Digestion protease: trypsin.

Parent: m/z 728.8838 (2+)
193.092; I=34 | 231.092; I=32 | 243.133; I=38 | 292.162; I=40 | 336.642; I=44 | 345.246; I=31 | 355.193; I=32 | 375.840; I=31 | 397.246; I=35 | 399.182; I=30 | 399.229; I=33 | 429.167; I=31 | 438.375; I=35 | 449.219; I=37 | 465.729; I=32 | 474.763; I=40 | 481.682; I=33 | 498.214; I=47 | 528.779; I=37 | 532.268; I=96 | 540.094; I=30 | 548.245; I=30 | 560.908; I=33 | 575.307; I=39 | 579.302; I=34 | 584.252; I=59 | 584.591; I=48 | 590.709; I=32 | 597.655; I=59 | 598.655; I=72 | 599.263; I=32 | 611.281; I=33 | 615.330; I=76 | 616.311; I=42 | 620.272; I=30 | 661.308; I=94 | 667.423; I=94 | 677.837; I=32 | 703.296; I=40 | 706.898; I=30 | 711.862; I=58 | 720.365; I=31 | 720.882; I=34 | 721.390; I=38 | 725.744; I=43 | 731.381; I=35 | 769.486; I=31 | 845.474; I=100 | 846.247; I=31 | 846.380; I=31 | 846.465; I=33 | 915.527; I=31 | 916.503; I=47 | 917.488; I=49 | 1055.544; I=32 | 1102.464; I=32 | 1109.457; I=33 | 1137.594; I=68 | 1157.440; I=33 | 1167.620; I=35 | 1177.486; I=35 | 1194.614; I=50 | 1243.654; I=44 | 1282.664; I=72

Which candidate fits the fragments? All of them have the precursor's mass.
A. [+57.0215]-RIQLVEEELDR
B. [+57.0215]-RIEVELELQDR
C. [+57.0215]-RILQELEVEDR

A

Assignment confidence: strong
Ion assignments:
ion	m/z
y4	532.268
b9-18^2	575.307
y5	661.308
b5	667.423
p-17^2	720.365
b9	1167.620
y10	1243.654
b10	1282.664